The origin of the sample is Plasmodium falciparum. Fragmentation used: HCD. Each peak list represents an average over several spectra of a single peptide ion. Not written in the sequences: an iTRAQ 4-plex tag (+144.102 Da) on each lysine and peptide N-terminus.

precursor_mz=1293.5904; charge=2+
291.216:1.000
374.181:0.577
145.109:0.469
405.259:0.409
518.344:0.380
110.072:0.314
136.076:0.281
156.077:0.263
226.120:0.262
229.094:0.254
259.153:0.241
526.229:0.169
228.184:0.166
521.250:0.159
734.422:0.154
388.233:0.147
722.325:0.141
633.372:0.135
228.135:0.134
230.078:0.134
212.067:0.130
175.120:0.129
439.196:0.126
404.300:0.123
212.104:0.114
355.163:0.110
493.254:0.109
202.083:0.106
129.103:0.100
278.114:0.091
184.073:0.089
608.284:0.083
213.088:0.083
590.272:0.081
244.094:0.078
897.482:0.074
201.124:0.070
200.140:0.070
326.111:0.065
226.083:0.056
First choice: NDFSNSNNFYNNNYTDLNK
Assignment confidence: almost certain, 99%
PTMs: only the fixed ones; Bond coverage: 11 of 18; Residues whose order the peaks leave open: S6-N13
Peak identities:
immonium Y: 136.076
tag ion: 145.109
SN-H2O internal: 184.073
LN-CO internal: 200.140
SN internal: 202.083
LN internal: 228.135
NN internal: 229.094
b1: 259.153
YN internal: 278.114
y1: 291.216
b2: 374.181
y2-NH3: 388.233
y2: 405.259
a3: 493.254
y3: 518.344
b3: 521.250
b4-H2O: 590.272
b4: 608.284
y4: 633.372
b5: 722.325
y5: 734.422
y6: 897.482